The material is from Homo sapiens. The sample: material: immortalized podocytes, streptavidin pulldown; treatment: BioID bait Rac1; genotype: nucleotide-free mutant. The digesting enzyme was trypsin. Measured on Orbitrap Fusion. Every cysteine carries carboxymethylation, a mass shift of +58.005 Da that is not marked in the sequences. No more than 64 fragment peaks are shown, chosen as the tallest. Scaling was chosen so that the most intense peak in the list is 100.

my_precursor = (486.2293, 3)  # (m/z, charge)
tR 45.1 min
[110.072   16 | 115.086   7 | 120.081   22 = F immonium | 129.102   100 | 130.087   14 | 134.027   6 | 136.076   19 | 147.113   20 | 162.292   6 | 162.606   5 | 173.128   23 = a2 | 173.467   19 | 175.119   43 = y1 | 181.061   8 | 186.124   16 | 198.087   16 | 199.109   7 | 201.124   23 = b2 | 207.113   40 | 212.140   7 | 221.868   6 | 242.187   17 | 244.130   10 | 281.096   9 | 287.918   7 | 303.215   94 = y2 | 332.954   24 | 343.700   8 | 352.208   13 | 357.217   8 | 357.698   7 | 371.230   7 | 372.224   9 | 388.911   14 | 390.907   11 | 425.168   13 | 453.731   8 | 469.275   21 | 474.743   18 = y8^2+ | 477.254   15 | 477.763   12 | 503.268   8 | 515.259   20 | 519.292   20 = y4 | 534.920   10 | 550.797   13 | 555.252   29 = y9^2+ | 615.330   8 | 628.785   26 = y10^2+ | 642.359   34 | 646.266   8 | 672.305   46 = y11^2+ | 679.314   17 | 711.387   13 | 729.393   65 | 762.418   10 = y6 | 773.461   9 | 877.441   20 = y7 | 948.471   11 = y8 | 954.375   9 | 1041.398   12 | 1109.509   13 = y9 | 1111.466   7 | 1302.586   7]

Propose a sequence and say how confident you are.
ISFCADDKTDKR
Posterior probability: 99%

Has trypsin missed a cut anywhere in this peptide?
2, C-terminal to K8 and K11.

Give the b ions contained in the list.
b2.

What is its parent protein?
PTB domain-containing engulfment adapter protein 1 (GULP1, Q9UBP9), residues 98 to 109.